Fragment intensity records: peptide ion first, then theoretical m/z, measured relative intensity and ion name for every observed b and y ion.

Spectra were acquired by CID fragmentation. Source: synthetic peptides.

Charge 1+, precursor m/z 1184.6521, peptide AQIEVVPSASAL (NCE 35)
541.298 (6) = b5+
545.293 (100) = y6+
640.366 (23) = b6+
644.361 (19) = y7+
737.419 (2) = b7+
743.430 (2) = y8+
824.451 (4) = b8+
872.472 (4) = y9+
895.488 (39) = b9+
982.520 (26) = b10+
985.556 (4) = y10+
1053.557 (52) = b11+

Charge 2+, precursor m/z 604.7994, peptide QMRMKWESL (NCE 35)
219.134 (12) = y2+
260.106 (2) = b2+
348.177 (10) = y3+
397.199 (2) = y6++
416.207 (14) = b3+
431.215 (12) = b6++
475.250 (9) = y7++
495.736 (70) = b7++
534.256 (16) = y4+
539.252 (100) = b8++
540.770 (22) = y8++
547.248 (25) = b4+
662.351 (5) = y5+
675.343 (70) = b5+
793.391 (10) = y6+
861.422 (27) = b6+
949.492 (11) = y7+
990.465 (21) = b7+
1080.533 (2) = y8+

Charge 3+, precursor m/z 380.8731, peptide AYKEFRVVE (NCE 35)
148.060 (19) = y1+
235.108 (9) = b2+
247.129 (4) = y2+
320.160 (1) = b5++
325.187 (2) = y5++
346.197 (2) = y3+
363.203 (4) = b3+
398.211 (7) = b6++
447.745 (17) = b7++
453.756 (20) = y7++
497.279 (100) = b8++
502.298 (2) = y4+
535.287 (19) = y8++

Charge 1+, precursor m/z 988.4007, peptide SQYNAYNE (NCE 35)
379.161 (3) = b3+
425.167 (4) = y3+
493.204 (11) = b4+
496.204 (5) = y4+
564.241 (66) = b5+
610.247 (21) = y5+
727.305 (100) = b6+
773.310 (51) = y6+
841.348 (50) = b7+
901.369 (2) = y7+

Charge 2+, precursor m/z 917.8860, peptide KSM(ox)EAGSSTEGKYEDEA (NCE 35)
334.124 (3) = y3+
363.170 (3) = b3+
492.212 (8) = b4+
512.716 (2) = b10++
521.222 (2) = y9++
541.227 (2) = b11++
563.249 (7) = b5+
564.738 (3) = y10++
608.254 (4) = y11++
620.271 (6) = b6+
626.230 (15) = y5+
636.765 (2) = y12++
672.284 (6) = y13++
686.806 (11) = b13++
707.303 (12) = b7+
751.327 (36) = b14++
754.325 (15) = y6+
794.335 (21) = b8+
808.841 (91) = b15++
810.323 (15) = y15++
811.347 (65) = y7+
853.839 (18) = y16++
873.362 (100) = b16++
895.383 (44) = b9+
940.389 (11) = y8+
1024.425 (42) = b10+
1041.437 (8) = y9+
1081.447 (11) = b11+
1128.469 (32) = y10+
1209.542 (37) = b12+
1215.501 (13) = y11+
1272.523 (28) = y12+
1343.560 (16) = y13+
1372.605 (7) = b13+
1472.602 (4) = y14+
1501.647 (3) = b14+
1616.674 (3) = b15+
1619.638 (1) = y15+
1706.670 (10) = y16+

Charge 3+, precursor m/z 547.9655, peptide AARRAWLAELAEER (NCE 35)
175.119 (11) = y1+
228.146 (4) = b4++
252.624 (1) = y4++
263.664 (2) = b5++
304.162 (55) = y2+
356.704 (2) = b6++
413.246 (4) = b7++
433.204 (5) = y3+
448.764 (8) = b8++
455.284 (2) = b4+
465.748 (4) = y8++
504.241 (21) = y4+
513.286 (39) = b9++
526.321 (5) = b5+
569.828 (10) = b10++
605.346 (22) = b11++
617.325 (19) = y5+
669.867 (100) = b12++
672.357 (4) = y11++
712.400 (2) = b6+
734.389 (51) = b13++
746.368 (11) = y6+
817.405 (14) = y7+
930.489 (2) = y8+

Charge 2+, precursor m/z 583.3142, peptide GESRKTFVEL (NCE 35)
187.071 (3) = b2+
261.145 (4) = y2+
360.213 (4) = y3+
403.711 (5) = b7++
430.204 (10) = b4+
446.766 (2) = y7++
453.246 (19) = b8++
490.282 (100) = y8++
507.281 (3) = y4+
517.767 (50) = b9++
554.803 (2) = y9++
558.299 (8) = b5+
659.347 (8) = b6+
736.424 (2) = y6+
806.416 (15) = b7+
905.484 (43) = b8+
979.557 (1) = y8+

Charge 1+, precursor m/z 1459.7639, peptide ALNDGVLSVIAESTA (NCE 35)
570.288 (2) = b6+
591.298 (1) = y6+
683.372 (5) = b7+
690.367 (2) = y7+
770.404 (7) = b8+
777.399 (5) = y8+
869.473 (21) = b9+
890.483 (6) = y9+
982.557 (40) = b10+
1046.573 (4) = y11+
1053.594 (25) = b11+
1182.636 (100) = b12+
1269.668 (42) = b13+
1275.643 (3) = y13+
1370.716 (29) = b14+
1388.727 (1) = y14+

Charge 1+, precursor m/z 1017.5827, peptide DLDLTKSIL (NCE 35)
344.145 (17) = b3+
457.229 (12) = b4+
460.313 (15) = y4+
558.277 (54) = b5+
561.361 (12) = y5+
674.445 (15) = y6+
686.372 (15) = b6+
773.404 (73) = b7+
789.472 (6) = y7+
886.488 (100) = b8+
902.556 (15) = y8+

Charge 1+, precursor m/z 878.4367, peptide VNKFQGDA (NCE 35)
342.214 (14) = b3+
390.162 (3) = y4+
489.282 (27) = b4+
537.230 (11) = y5+
617.341 (22) = b5+
665.325 (34) = y6+
674.362 (6) = b6+
779.368 (8) = y7+
789.389 (100) = b7+

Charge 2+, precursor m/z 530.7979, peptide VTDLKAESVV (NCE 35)
201.123 (12) = b2+
217.155 (4) = y2+
279.168 (1) = b5++
304.187 (6) = y3+
316.150 (6) = b3+
379.208 (1) = b7++
422.724 (5) = b8++
429.234 (18) = b4+
430.740 (5) = y8++
433.229 (2) = y4+
472.258 (100) = b9++
481.264 (19) = y9++
504.266 (4) = y5+
557.329 (8) = b5+
628.366 (4) = b6+
632.361 (12) = y6+
745.445 (7) = y7+
757.409 (24) = b7+
844.441 (29) = b8+
860.472 (46) = y8+
943.509 (72) = b9+
961.520 (7) = y9+

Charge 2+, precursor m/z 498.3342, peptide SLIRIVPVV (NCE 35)
314.207 (74) = y3+
390.261 (19) = b7++
413.276 (2) = y4+
439.795 (36) = b8++
583.393 (2) = b5+
682.461 (100) = y6+
795.545 (2) = y7+
878.582 (19) = b8+

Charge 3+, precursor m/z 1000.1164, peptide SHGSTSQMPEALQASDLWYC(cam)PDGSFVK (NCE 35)
279.119 (2) = b6++
326.669 (3) = y6++
375.195 (2) = y7++
393.250 (4) = y3+
408.669 (4) = b8++
455.210 (2) = y8++
457.195 (3) = b9++
470.199 (2) = b5+
480.282 (4) = y4+
521.717 (4) = b10++
536.742 (3) = y9++
537.303 (5) = y5+
557.231 (10) = b6+
613.777 (4) = b12++
629.782 (3) = y10++
652.330 (18) = y6+
677.806 (1) = b13++
685.290 (9) = b7+
686.324 (9) = y11++
713.325 (11) = b14++
743.837 (1) = y12++
749.383 (53) = y7+
756.841 (15) = b15++
787.353 (11) = y13++
814.354 (27) = b16++
816.331 (28) = b8+
822.872 (9) = y14++
870.896 (47) = b17++
886.901 (16) = y15++
909.413 (95) = y8+
913.383 (9) = b9+
943.443 (15) = y16++
963.936 (84) = b18++
978.962 (25) = y17++
1042.426 (11) = b10+
1043.483 (12) = y18++
1045.468 (75) = b19++
1072.477 (100) = y9+
1092.009 (20) = y19++
1113.463 (11) = b11+
1125.483 (54) = b20++
1157.530 (12) = y20++
1174.010 (13) = b21++
1221.559 (10) = y21++
1226.547 (13) = b12+
1231.523 (12) = b22++
1258.556 (57) = y10+
1260.034 (26) = b23++
1265.075 (6) = y22++
1303.550 (14) = b24++
1354.606 (8) = b13+
1371.640 (19) = y11+
1377.084 (6) = b25++
1387.625 (8) = y25++
1425.643 (10) = b14+
1426.618 (26) = b26++
1456.155 (4) = y26++
1486.667 (9) = y12+
1573.699 (7) = y13+
1627.702 (3) = b16+
1644.736 (4) = y14+
1740.786 (5) = b17+
1772.795 (2) = y15+